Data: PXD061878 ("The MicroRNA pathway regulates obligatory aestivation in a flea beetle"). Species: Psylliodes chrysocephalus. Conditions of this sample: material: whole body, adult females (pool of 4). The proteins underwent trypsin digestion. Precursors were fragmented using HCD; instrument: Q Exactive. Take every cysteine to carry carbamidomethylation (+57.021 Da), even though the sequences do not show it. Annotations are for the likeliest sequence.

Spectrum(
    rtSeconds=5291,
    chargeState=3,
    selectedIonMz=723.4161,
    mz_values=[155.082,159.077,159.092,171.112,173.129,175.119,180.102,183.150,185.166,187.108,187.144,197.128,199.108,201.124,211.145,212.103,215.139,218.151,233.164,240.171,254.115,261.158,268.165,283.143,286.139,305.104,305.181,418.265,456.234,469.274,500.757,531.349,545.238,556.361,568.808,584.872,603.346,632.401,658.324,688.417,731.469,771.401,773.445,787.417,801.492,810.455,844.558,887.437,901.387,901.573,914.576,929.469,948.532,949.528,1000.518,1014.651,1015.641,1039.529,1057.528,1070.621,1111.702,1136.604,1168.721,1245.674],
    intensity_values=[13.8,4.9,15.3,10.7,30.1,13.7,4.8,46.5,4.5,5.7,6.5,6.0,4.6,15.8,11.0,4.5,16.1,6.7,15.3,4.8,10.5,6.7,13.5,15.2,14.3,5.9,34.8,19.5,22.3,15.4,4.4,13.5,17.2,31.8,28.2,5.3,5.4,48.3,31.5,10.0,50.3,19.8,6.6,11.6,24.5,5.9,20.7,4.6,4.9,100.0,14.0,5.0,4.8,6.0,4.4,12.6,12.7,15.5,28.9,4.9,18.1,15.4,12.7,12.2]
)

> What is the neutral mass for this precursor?
Mass (neutral) 2167.226 Da, computed as (m/z − 1.00728) × 3.

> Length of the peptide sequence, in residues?
22 residues in total.

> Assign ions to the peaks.
y9 = 901.573 | y7 = 731.469 | y6 = 632.401 | internal PI-CO = 183.150 | y3 = 305.181 | y11++ = 556.361 | b6 = 658.324 | b11 = 1057.528 | y8 = 844.558 | b7 = 771.401 | y4 = 418.265 | y11 = 1111.702 | b5 = 545.238 | internal IT = 215.139 | y2-NH3 = 201.124 | b11-H2O = 1039.529 | b3 = 286.139 | internal GP = 155.082 | internal GPI = 268.165 | y5 = 531.349 | y12 = 1168.721 | y10 = 1014.651 | internal PI = 211.145 | b2 = 171.112 | y2 = 218.151 | internal IT-CO = 187.144 | internal IT-H2O = 197.128 | y12++ = 584.872 | b9 = 929.469 | internal TG = 159.077 | b10 = 1000.518

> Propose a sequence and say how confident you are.
IGDVCLITGAGPIGLVTLLSAK - 0.99

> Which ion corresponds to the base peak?
The annotation at m/z 901.573 is y9, which stands for the last 9 residues (GLVTLLSAK), charge 1+.

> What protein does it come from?
Sorbitol dehydrogenase (PSYICH_LOCUS7448, A0A9P0CUC1), residues 170 to 191.

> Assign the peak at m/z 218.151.
The ion y2 accounts for m/z 218.151: the last 2 residues (AK), charge 1+.